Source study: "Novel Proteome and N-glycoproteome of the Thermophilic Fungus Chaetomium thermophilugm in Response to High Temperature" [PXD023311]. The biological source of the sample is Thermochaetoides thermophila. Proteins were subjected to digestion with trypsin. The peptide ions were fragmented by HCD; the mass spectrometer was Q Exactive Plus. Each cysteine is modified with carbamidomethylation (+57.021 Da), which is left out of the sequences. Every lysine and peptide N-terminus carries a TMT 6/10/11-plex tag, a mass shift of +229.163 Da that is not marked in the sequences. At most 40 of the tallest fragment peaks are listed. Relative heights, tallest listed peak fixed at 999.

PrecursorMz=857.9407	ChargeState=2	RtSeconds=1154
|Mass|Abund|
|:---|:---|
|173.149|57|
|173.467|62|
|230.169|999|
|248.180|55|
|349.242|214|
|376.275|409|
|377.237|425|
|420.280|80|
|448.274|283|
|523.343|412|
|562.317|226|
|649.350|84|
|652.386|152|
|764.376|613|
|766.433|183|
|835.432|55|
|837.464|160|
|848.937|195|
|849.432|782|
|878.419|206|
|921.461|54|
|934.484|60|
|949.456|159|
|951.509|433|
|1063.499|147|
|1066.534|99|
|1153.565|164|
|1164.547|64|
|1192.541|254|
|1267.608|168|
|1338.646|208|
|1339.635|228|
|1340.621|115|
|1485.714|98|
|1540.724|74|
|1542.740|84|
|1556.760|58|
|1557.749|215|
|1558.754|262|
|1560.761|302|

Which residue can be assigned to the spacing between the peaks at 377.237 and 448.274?
Measured gap 71.037 versus residue mass 71.037: a match to alanine (A).

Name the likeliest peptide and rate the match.
FANSDNANEFK, 0.99

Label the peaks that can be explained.
cleaved tag	230.169
parent-NH3(2+)	849.432
b5	764.376
y6	951.509
b1	377.237
y2	523.343
y1	376.275
b2	448.274
b9	1192.541
b3	562.317
a1	349.242
y10	1338.646
b6	878.419
parent-H2O(2+)	848.937
y4	766.433
y9	1267.608
y8	1153.565
y5	837.464
b7	949.456
y3	652.386
b8	1063.499
y7	1066.534
b4	649.350
a2	420.280
a9	1164.547
y6-NH3	934.484
a7	921.461

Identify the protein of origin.
Ran-specific GTPase-activating protein 1-like protein (CTHT_0026550, G0S6K6, Chaetomium thermophilum), residues 193 to 203.